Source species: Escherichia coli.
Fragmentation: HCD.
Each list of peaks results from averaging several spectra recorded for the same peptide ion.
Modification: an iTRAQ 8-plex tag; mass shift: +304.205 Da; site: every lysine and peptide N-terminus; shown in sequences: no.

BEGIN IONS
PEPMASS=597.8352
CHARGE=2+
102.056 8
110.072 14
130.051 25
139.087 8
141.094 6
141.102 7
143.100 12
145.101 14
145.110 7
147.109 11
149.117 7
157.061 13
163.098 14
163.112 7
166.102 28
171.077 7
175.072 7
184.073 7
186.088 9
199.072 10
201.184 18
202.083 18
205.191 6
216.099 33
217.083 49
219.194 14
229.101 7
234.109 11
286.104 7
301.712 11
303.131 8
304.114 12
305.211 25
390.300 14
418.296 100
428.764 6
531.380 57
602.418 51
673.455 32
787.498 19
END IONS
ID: IIAANSSNT
Conf.: 99%
Formula: C43[13C]7H87N14[15N]O18
Cleavages seen: 6 of 8
Protein match: Outer membrane protein assembly factor BamD (bamD, P0AC02)
Taxon: Escherichia coli
Order not shown by the fragments: N8-T9
Fragment ions: 234.109 is y2 | 418.296 is b1 | 531.380 is b2 | 602.418 is b3 | 673.455 is b4 | 787.498 is b5 | 102.056 is y1-H2O | 216.099 is y2-H2O | 217.083 is y2-NH3 | 303.131 is y3-H2O | 304.114 is y3-NH3 | 390.300 is a1 | 157.061 is int SS-H2O | 175.072 is int SS | 184.073 is int NS-H2O | 186.088 is int AN | 202.083 is int NS | 305.211 is intact tag